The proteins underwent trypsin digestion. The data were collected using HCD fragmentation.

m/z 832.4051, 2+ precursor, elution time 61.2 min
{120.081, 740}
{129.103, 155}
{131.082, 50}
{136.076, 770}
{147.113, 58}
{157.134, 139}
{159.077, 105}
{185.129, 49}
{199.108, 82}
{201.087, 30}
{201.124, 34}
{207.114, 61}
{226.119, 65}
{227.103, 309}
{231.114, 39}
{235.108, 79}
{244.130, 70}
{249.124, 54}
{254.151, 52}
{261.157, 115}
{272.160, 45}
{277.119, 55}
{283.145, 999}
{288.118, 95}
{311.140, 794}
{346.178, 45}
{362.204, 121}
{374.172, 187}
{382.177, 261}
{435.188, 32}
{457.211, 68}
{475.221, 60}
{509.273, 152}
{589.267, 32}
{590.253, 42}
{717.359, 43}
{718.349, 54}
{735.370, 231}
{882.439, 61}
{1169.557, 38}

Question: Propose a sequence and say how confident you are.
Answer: {"FYAISAEFPEFTNK": "99%"}

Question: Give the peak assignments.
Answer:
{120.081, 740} imm. F
{129.103, 155} y1-H2O
{131.082, 50} internal SA-CO
{136.076, 770} imm. Y
{147.113, 58} y1
{157.134, 139} internal AI-CO
{159.077, 105} internal SA
{185.129, 49} internal AI
{199.108, 82} internal PE-CO
{201.087, 30} internal AE
{201.124, 34} internal IS
{207.114, 61} internal YA-CO
{226.119, 65} ?
{227.103, 309} internal PE
{231.114, 39} internal FT-H2O
{235.108, 79} internal YA
{244.130, 70} y2-NH3
{249.124, 54} internal FT
{254.151, 52} internal AIS-H2O
{261.157, 115} y2
{272.160, 45} internal AIS
{277.119, 55} internal EF
{283.145, 999} a2
{288.118, 95} internal SAE
{311.140, 794} b2
{346.178, 45} ?
{362.204, 121} y3
{374.172, 187} internal EFP
{382.177, 261} b3
{435.188, 32} internal SAEF
{457.211, 68} ?
{475.221, 60} internal PEFT
{509.273, 152} y4
{589.267, 32} internal PEFTN
{590.253, 42} ?
{717.359, 43} y6-H2O
{718.349, 54} y6-NH3
{735.370, 231} y6
{882.439, 61} y7
{1169.557, 38} y10